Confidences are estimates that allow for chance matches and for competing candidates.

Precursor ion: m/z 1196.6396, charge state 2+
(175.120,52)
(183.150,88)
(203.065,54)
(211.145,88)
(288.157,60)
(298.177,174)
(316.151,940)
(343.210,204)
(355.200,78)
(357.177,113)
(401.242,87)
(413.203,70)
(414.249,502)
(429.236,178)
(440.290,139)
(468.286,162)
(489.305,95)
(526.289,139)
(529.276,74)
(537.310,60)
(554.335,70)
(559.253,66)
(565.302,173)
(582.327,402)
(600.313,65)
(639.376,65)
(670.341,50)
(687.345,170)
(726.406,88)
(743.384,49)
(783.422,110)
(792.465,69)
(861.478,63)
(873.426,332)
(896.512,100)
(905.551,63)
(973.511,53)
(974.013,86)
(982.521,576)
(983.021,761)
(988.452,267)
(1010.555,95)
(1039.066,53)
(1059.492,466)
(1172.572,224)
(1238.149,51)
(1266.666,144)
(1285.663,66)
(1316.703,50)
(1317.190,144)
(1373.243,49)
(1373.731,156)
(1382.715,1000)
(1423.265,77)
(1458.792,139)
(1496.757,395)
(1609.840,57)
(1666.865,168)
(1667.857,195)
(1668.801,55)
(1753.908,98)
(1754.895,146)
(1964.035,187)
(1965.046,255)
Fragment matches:
- 175.12: y1 +R
- 343.21: y3 +PA
- 414.25: y4 +A
- 529.28: y5 +D
- 600.31: y6 +A
- 687.35: y7 +S
- 873.43: y8 +W
- 988.45: y9 +D
- 1059.49: y10 +A
- 1172.57: y11 +L
- 1285.66: y12 +L
- 1382.72: y13 +P
- 1496.76: y14 +N
- 1609.84: y15 +L
- 1666.87: y16 +G
- 1753.91: y17 +S
- 1964.04: y19 +PL
- 982.52: y19++
- 1039.07: y20++ +L
- 203.07: b2 +SD
- 316.15: b3 +L
- 429.24: b4 +L
- 526.29: b5 +P
- 639.38: b6 +L
- 726.41: b7 +S
- 783.42: b8 +G
- 896.51: b9 +L
- 1010.56: b10 +N
- 973.51: y19-H2O++
- 974.01: y19-NH3++
- 288.16: a3
- 401.24: a4
- 183.15: internal LP-CO
- 211.15: internal LP
- 298.18: internal PLS
- 355.20: internal PLSG
- 468.29: internal PLSGL
- 582.33: internal PLSGLN
- 983.02: y19++ isotope
- 1667.86: y16 isotope
- 1965.05: y19 isotope
Candidates, best first: {"SDLLPLSGLNPLLADWSADAPAR": 0.99}
Mods: none | Elemental formula: C107H170N28O34 | Intensity explained: 81% | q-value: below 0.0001 | Protein: Uncharacterized protein (DVU_1621, Q72BL4) | Species: Nitratidesulfovibrio vulgaris | Neutral mass: 2391.265 Da
Probable co-eluting peptide: AMLQDIAVLTGGQVVSEDMGIKLENISVADLGTAK (3+), giving y5 489.31, b5 559.25, b7 743.38, y9 861.48

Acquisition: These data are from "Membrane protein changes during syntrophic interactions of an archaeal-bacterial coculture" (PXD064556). Organisms in this study: Nitratidesulfovibrio vulgaris str. Hildenborough and Methanococcus maripaludis S2. Experimental condition: material: whole cells; medium: CCMA medium, anaerobic, 37 °C; time: stationary phase. Protein digestion was performed with trypsin. These are HCD spectra acquired on Orbitrap Exploris 480.